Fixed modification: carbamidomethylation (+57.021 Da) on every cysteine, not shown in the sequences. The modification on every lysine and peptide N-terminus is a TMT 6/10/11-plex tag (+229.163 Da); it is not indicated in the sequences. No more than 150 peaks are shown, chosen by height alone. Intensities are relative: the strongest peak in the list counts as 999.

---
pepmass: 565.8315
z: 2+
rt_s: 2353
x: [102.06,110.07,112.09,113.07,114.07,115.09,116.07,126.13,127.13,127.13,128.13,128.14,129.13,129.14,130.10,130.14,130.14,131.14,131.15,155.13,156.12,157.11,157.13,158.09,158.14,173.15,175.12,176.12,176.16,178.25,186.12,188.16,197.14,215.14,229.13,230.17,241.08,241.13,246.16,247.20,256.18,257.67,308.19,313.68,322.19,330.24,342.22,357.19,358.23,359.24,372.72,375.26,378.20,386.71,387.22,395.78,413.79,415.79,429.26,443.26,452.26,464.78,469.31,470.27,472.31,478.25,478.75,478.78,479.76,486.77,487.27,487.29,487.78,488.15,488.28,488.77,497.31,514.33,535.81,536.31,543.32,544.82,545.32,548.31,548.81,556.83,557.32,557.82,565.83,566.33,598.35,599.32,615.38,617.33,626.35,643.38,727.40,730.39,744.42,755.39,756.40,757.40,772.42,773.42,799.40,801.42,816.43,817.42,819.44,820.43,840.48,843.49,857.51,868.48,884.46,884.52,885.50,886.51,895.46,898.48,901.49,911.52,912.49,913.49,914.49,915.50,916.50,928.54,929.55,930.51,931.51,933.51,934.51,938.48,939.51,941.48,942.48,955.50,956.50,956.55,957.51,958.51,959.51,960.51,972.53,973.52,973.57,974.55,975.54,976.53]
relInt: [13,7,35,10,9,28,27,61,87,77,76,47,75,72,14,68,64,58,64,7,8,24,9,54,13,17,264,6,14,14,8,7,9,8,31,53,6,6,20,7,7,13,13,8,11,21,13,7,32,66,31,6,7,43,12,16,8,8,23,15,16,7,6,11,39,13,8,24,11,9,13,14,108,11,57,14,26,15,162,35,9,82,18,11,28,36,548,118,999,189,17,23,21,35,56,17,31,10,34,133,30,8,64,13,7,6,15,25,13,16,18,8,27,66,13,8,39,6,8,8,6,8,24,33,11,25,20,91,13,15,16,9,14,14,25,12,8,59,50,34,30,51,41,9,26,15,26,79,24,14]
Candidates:
#1 QREELAR (secure)
Elemental formula: C44[13C]4H84N15[15N]O15
Precursor error: +6.9 ppm
Backbone bonds with an ion: 6 of 6
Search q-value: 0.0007
Protein: Diguanylate cyclase (Dhaf_3290, B8G2F8)
Organism: Desulfitobacterium hafniense
Peaks accounted for: imm E 102.06; imm R-17 112.09; tag reporter 126.13; tag reporter 127.13; tag reporter 127.13; tag reporter 128.13; tag reporter 128.14; tag reporter 129.13; tag reporter 129.14; tag reporter 130.14; tag reporter 130.14; tag reporter 131.14; tag reporter 131.15; y1-18 157.11; y1-17 158.09; y1 175.12; y1 iso1 176.12; y2-17 229.13; whole tag 230.17; y2 246.16; a1 330.24; y3-17 342.22; b1 358.23; y3 359.24; b4-17^2 378.20; b4^2 386.71; b4^2 iso1 387.22; b5^2 443.26; y4-18 470.27; b6^2 478.78; b2-17 497.31; b2 514.33; prec-18^2 556.83; prec-17^2 557.32; prec-17^2 iso1 557.82; prec^2 565.83; prec^2 iso1 566.33; y5-18 599.32; a3 615.38; y5 617.33; b3-17 626.35; b3 643.38; a4 744.42; b4-17 755.39; b4-17 iso1 756.40; b4-17 iso2 757.40; b4 772.42; b4 iso1 773.42; a5 857.51; b5-17 868.48; b5 885.50; b5 iso1 886.51; a6 928.54; a6 iso1 929.55; b6-17 939.51; b6 956.55

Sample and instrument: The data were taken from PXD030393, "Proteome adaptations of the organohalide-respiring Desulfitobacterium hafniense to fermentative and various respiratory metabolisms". The specimen is from Desulfitobacterium hafniense DCB-2. The sample: strain: DCB-2; material: cells; extract: OFF-Gel peptide fraction; fraction: 07. The peptides result from digestion with trypsin. Instrument: Orbitrap Fusion Lumos; fragmentation: HCD.